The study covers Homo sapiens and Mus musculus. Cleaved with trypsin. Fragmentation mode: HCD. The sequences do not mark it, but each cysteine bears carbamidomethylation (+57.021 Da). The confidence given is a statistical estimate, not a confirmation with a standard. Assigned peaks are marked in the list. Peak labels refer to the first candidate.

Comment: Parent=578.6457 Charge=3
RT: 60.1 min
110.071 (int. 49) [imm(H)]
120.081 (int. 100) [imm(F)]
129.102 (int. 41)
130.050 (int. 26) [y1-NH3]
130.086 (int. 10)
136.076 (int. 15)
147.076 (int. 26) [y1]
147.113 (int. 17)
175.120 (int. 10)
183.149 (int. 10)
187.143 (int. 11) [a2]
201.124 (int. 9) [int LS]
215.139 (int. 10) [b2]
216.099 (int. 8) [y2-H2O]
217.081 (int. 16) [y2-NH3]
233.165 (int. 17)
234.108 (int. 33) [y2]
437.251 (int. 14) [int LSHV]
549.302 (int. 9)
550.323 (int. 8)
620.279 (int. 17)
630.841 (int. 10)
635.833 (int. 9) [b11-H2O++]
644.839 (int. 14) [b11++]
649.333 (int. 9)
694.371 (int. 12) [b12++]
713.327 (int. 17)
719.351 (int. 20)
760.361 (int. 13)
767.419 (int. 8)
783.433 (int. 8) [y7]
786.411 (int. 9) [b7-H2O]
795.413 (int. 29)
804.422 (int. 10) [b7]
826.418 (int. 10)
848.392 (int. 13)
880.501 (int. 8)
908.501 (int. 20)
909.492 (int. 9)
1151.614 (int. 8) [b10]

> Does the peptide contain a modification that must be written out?
Nope.

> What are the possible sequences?
1. ITKFENAFLSHVISQ (confidence 99%)

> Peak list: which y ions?
y1, y2 and y7.

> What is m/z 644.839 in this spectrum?
Identity of m/z 644.839: b11++ - the first 11 residues (ITKFENAFLSH), charge 2+.